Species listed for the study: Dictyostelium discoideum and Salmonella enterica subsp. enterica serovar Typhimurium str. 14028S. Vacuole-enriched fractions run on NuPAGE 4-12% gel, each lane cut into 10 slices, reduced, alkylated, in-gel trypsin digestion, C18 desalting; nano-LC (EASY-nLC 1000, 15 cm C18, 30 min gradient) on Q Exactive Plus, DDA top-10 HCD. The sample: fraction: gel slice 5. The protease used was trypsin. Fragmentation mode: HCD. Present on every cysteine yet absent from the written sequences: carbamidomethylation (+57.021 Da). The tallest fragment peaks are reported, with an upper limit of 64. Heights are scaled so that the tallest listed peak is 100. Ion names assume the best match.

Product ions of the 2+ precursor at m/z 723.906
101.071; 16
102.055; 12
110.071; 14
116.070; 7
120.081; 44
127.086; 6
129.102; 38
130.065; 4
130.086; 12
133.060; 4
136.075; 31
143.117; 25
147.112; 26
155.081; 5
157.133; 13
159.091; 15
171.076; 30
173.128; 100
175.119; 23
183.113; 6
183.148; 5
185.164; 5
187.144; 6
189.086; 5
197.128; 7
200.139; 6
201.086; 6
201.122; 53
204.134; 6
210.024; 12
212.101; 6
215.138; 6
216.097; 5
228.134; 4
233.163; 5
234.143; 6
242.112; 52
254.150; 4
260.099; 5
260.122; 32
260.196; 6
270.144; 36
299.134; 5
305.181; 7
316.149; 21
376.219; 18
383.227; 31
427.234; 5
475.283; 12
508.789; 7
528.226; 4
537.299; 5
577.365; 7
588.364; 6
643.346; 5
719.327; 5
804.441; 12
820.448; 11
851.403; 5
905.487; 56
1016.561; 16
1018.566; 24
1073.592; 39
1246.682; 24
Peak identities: [(147.112, "y1"), (234.143, "y2"), (305.181, "y3"), (376.219, "y4"), (475.283, "y5"), (588.364, "y6"), (804.441, "y8"), (905.487, "y9"), (1018.566, "y10"), (1246.682, "y12"), (201.122, "b2"), (316.149, "b3"), (129.102, "y1-H2O"), (130.086, "y1-NH3"), (183.113, "b2-H2O"), (173.128, "a2"), (102.055, "imm(E)")]
Match: TVS[+27.9949]LITSEIVAASK
Estimated confidence: fairly high, 85%
Chemical formula: C63H111N15O23
Explained intensity: 42%
Bonds covered: 11 of 13
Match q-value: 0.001
Order not fixed by the main ion series: T1-V2, S7-E8